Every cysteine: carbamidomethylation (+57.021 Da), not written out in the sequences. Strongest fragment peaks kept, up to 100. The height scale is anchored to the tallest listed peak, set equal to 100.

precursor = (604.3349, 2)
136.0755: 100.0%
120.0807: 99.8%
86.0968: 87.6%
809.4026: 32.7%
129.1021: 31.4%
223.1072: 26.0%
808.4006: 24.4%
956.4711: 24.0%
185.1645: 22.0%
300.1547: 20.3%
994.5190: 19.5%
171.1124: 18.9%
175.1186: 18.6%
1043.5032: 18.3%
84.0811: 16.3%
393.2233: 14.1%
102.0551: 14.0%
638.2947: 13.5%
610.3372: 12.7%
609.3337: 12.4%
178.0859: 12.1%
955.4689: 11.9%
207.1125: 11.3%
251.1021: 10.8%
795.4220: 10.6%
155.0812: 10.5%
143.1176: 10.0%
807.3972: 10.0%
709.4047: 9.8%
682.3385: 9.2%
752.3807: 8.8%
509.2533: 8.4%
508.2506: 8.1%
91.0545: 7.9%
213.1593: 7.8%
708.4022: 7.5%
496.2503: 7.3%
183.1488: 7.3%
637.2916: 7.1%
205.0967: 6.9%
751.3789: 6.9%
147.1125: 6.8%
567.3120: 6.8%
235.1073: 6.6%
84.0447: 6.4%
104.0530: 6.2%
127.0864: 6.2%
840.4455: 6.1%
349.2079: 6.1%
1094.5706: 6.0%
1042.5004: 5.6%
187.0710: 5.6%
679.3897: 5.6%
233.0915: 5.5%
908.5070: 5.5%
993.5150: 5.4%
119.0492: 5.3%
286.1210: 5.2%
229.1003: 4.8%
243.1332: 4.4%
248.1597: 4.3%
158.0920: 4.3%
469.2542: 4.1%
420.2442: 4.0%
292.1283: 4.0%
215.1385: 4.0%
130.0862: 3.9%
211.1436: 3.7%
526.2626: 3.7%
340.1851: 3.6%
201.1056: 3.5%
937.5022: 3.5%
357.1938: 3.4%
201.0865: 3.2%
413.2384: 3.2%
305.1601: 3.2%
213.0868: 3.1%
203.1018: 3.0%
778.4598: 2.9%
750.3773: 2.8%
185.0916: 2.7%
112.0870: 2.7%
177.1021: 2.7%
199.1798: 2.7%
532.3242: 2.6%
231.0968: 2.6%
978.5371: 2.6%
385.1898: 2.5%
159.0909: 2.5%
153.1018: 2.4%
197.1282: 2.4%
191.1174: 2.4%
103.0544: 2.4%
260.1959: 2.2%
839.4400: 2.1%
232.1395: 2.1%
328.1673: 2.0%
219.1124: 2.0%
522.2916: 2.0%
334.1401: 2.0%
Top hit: no confident match
Measured neutral mass: 1206.655 Da

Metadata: Sample details: organism: SEM1b microbial consortium (Ruminiclostridium thermocellum, Coprothermobacter proteolyticus, Methanothermobacter thermautotrophicus and others); material: cells from culture; medium: spruce cellulose medium; time: 18 h. The protease here was trypsin. Spectra were acquired by HCD fragmentation; the instrument was Q Exactive.